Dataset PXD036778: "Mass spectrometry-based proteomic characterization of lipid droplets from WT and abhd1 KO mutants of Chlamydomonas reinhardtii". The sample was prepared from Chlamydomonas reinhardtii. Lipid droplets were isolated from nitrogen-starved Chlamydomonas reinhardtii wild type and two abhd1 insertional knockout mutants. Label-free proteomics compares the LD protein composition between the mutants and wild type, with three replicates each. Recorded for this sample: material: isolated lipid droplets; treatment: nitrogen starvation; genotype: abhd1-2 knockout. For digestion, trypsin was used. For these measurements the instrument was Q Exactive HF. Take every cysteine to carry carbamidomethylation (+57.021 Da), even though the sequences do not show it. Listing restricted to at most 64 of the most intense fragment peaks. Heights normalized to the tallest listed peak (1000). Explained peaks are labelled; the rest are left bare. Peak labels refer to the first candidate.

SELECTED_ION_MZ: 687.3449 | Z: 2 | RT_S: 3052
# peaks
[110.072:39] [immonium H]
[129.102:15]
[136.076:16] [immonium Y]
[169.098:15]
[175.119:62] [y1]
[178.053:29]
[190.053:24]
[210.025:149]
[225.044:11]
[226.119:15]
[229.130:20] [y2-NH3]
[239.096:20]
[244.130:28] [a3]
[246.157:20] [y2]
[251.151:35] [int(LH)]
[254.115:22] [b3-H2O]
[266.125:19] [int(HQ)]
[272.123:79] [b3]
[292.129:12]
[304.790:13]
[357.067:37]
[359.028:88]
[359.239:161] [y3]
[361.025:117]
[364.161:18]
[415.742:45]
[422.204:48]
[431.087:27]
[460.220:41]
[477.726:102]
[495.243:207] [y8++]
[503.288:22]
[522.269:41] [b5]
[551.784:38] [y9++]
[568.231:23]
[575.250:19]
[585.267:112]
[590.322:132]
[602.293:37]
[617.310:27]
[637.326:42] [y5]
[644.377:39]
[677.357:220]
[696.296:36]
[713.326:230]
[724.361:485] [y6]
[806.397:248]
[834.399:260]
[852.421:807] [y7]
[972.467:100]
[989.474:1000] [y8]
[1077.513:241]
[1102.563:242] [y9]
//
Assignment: DGVLHQSYDIAR
Chance of being right: 99%
Other candidates: none
PTMs: none; Calculated monoisotopic mass: 1372.6735 Da; Precursor error: +1.3 ppm; Bonds covered: 8 of 11; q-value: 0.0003; Protein match: Uncharacterized protein (CHLRE_16g680454v5, A8JAB9); Location: 65-76; Species: Chlamydomonas reinhardtii; Order taken from the database: D1-V3, Y8-D9